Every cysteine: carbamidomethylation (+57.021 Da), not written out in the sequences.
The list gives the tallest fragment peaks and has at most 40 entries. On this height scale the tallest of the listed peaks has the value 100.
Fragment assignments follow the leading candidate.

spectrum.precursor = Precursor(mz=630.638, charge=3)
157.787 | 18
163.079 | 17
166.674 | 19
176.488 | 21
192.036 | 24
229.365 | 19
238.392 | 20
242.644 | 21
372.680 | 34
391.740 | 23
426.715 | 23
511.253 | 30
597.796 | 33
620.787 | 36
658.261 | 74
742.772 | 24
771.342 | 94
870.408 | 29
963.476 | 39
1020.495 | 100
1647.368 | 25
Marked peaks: 1020.495 (y11), 771.342 (b8), 658.261 (b7), 963.476 (y10), 870.408 (b9)
Suggested sequence: TM[Oxidation]GH[Oxidation]AGAIVGGSDDTAAAKK
Confidence: 35%
Neutral mass: 1888.892 Da

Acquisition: Species: Flavobacterium johnsoniae UW101. Experimental condition: strain: UW101; extract: SDS-PAGE gel bands, trypsin digest. The digesting enzyme was trypsin. MS used: Orbitrap Fusion Lumos.